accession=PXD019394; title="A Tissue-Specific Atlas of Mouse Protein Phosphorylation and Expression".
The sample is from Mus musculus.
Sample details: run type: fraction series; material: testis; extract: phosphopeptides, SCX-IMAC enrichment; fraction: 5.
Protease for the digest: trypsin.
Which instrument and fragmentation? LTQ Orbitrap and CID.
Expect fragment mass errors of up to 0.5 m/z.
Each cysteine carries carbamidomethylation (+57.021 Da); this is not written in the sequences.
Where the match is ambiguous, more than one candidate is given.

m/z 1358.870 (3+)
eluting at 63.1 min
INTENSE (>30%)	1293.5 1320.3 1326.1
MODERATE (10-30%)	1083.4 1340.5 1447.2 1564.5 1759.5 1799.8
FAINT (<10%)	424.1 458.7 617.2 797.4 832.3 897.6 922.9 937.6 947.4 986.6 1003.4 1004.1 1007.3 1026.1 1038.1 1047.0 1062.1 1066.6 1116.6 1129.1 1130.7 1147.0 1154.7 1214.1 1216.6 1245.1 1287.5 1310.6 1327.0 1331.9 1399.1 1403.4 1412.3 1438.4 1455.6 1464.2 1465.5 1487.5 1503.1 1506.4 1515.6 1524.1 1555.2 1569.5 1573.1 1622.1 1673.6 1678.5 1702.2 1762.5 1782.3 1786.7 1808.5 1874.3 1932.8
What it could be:
1. SKQDPYIDSLS[+79.9663]GS[+79.9663]EDEASNPFCFWAGENTNDMFR (40%)
2. SKQDPYIDS[+79.9663]LSGS[+79.9663]EDEASNPFCFWAGENTNDMFR (35%)
3. SKQDPYIDSLS[+79.9663]GSEDEAS[+79.9663]NPFCFWAGENTNDMFR (10%)
4. SKQDPYIDS[+79.9663]LSGSEDEAS[+79.9663]NPFCFWAGENTNDMFR (5%)
From protein: G-protein coupled receptor-associated sorting protein 2 (Gprasp2, Q8BUY8)
Taxon: Mus musculus
Measured neutral mass: 4073.588 Da
Interpreted peaks, assuming the first: y9 1083.4, y11 1340.5, y17++ 1047.0, y26++ 1564.5, y28++ 1678.5, y30++ 1808.5, b7 832.3, b8 947.4, y23-H3PO4++ 1331.9, y26-H3PO4++ 1515.6, y27-H3PO4++ 1573.1, y30-H3PO4++ 1759.5, y30-H2O++ 1799.8, b11-H3PO4 1216.6, b14-H3PO4 1569.5, b18-H3PO4++ 986.6, b24-H3PO4++ 1412.3, b25-H3PO4++ 1447.2, b31-H3PO4++ 1762.5, precursor-H3PO4+++ 1326.1